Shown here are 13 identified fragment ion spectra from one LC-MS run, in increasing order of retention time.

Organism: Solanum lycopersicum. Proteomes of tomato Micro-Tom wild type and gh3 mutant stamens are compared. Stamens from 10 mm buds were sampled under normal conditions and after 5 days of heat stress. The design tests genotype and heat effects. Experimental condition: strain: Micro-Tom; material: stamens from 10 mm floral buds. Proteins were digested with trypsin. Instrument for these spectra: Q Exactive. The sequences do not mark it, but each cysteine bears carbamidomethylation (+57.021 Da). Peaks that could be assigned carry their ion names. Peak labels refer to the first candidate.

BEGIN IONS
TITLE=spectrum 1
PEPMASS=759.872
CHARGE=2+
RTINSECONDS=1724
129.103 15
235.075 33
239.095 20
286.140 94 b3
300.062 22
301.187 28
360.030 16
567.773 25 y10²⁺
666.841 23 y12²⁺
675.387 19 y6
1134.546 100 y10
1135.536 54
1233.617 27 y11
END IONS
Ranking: {"ADVVSQDEKESGVR": "90%"}
PTMs: none; Molecular formula: C61H103N19O26; Precursor neutral mass: 1517.729 Da

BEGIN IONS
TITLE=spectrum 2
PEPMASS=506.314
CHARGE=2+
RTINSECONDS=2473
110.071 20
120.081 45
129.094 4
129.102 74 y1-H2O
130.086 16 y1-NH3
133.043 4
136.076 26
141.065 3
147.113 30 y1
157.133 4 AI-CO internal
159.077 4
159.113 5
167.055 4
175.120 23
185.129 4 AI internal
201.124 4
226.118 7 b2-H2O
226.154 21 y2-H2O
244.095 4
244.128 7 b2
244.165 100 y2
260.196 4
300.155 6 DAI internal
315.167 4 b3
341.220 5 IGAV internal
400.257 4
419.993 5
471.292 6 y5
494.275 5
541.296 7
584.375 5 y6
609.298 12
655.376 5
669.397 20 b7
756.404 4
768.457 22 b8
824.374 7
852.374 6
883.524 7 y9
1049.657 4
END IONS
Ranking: {"KDAIIGAVPK": "99%"}
PTMs: none; Molecular formula: C46H82N12O13; Precursor neutral mass: 1010.613 Da

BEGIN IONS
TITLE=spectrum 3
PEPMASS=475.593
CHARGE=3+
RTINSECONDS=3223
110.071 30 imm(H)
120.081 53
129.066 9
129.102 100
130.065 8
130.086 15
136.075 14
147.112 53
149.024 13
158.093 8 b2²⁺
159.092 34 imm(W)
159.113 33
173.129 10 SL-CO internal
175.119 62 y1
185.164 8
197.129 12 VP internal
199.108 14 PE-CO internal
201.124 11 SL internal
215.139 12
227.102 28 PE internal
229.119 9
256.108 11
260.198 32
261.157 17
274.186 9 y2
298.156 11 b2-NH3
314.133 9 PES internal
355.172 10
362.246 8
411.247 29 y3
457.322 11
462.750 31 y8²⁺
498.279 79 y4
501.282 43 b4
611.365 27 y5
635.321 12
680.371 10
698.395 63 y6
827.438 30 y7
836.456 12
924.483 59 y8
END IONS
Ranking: {"KWSVPESLSHVR": "99%"}
PTMs: none; Molecular formula: C64H101N19O18; Precursor neutral mass: 1423.757 Da

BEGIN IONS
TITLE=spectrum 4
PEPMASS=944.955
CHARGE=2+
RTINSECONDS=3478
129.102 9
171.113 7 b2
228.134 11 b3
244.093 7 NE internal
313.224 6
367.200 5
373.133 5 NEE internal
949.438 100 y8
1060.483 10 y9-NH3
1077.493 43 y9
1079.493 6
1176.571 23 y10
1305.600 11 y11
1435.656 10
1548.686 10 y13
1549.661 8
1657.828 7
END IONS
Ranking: {"GLGLNEEVQPTMETNTR": "90%"}
PTMs: none; Molecular formula: C77H129N23O30S; Precursor neutral mass: 1887.895 Da

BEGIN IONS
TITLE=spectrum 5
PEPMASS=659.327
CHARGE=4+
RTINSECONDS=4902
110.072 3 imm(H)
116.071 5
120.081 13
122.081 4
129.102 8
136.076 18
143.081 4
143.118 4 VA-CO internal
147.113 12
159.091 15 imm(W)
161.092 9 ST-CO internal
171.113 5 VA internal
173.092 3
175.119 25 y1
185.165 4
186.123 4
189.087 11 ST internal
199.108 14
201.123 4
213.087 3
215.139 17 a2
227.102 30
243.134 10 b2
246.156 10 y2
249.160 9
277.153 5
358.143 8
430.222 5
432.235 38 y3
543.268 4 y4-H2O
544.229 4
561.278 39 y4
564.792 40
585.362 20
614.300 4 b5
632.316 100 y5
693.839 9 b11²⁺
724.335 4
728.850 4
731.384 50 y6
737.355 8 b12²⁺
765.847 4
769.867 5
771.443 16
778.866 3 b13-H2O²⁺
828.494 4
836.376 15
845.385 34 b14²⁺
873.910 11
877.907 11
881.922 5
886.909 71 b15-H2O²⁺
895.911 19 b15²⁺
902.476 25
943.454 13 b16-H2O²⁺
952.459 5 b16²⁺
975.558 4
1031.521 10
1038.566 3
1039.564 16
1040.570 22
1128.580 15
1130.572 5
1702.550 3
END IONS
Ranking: {"EILEELEHHQQSTDTLVAEWAR": "99%"}
PTMs: none; Molecular formula: C114H176N32O40; Taxon: Solanum lycopersicum; Precursor neutral mass: 2633.279 Da

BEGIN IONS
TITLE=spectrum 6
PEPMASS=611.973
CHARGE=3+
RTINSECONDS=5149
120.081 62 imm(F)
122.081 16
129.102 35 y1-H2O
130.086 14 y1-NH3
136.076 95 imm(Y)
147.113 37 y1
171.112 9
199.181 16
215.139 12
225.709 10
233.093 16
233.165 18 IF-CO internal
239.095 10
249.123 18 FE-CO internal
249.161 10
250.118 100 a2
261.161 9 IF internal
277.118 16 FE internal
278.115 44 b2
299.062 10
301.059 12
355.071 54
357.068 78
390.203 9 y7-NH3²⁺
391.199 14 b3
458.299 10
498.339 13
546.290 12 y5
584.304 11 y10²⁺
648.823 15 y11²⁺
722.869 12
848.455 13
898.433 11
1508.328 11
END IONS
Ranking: {"NYIFELEEHLAEAQK": "90%"}
PTMs: none; Molecular formula: C83H124N20O27; Taxon: Solanum lycopersicum; Precursor neutral mass: 1832.897 Da

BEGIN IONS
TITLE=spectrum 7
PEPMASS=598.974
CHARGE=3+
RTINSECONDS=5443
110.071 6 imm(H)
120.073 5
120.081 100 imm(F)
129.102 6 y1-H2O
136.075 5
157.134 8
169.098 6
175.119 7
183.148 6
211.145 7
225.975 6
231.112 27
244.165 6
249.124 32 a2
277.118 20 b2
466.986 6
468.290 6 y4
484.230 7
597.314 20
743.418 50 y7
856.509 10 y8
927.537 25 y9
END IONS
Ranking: {"EFFEDSIAIGAFHALK": "90%"}
PTMs: none; Molecular formula: C85H123N19O24; Taxon: Solanum lycopersicum; Precursor neutral mass: 1793.900 Da

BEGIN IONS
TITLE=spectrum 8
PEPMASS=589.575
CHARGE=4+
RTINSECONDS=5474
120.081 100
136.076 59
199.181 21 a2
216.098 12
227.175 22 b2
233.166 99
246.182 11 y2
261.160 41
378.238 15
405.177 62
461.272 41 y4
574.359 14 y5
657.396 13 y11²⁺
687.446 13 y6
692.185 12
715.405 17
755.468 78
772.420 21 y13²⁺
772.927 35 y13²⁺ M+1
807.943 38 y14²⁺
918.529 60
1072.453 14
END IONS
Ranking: {"ILASVGAEADDDRIELLLSQVK": "90%"}
PTMs: none; Molecular formula: C102H175N27O36; Taxon: Solanum lycopersicum; Precursor neutral mass: 2354.271 Da

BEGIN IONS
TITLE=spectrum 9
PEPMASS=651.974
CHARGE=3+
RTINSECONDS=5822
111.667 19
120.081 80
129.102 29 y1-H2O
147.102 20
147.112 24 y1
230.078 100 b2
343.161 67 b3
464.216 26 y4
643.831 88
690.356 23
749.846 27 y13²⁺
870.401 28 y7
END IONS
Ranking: {"NDLLGEAEELYKDMGEK": "90%"}
PTMs: none; Molecular formula: C83H132N20O32S; Taxon: Solanum lycopersicum; Precursor neutral mass: 1952.900 Da

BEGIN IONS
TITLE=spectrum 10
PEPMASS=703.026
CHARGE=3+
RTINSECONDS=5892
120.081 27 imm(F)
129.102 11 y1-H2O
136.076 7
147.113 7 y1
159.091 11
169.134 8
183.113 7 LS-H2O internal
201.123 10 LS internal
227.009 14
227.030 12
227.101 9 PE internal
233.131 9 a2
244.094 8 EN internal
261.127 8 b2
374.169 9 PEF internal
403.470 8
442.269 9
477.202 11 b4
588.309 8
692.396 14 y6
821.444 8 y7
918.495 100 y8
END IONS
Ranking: {"M(+15.99)LSEIGSVENIPEFLEGVK": "90%"}
PTMs: oxidation on M1; Molecular formula: C93H151N21O32S; Taxon: Solanum lycopersicum; Precursor neutral mass: 2106.056 Da

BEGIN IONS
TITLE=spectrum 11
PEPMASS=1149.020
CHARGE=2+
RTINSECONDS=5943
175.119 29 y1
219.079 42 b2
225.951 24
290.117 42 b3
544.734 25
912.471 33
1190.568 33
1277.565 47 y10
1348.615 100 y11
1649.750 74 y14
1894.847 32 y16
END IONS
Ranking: {"AM(+15.99)ALNMGMLASYDQSVEFFR": "90%"}
PTMs: oxidation on M2; Molecular formula: C100H153N25O31S3; Taxon: Solanum lycopersicum; Precursor neutral mass: 2296.025 Da

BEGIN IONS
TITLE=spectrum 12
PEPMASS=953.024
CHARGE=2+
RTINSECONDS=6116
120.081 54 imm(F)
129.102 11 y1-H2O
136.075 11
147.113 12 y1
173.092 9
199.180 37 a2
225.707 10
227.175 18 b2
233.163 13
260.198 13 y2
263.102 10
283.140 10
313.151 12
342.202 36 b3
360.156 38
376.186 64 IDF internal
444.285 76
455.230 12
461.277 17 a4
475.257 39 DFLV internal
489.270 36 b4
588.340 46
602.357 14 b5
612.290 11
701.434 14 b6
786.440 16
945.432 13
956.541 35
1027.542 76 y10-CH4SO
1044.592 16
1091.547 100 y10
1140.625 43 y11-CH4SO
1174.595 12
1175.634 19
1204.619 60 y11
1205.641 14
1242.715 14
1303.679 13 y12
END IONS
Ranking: {"LIDFLVLPNM(+15.99)ASISDIK": "99%"}
PTMs: oxidation on M10; Molecular formula: C87H145N19O26S; Taxon: Solanum lycopersicum; Precursor neutral mass: 1904.033 Da

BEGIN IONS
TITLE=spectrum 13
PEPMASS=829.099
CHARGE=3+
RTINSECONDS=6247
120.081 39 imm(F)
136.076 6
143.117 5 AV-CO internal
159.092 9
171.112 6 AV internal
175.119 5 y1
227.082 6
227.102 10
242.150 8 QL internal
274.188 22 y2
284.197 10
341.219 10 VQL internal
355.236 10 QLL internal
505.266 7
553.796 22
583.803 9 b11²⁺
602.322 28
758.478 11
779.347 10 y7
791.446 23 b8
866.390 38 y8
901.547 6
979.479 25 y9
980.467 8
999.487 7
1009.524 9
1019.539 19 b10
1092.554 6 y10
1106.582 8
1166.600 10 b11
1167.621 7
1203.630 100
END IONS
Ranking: {"VVIDHGAVPMFVQLLSSTSDDVR": "90%"}
PTMs: none; Molecular formula: C109H177N29O35S; Taxon: Solanum lycopersicum; Precursor neutral mass: 2484.275 Da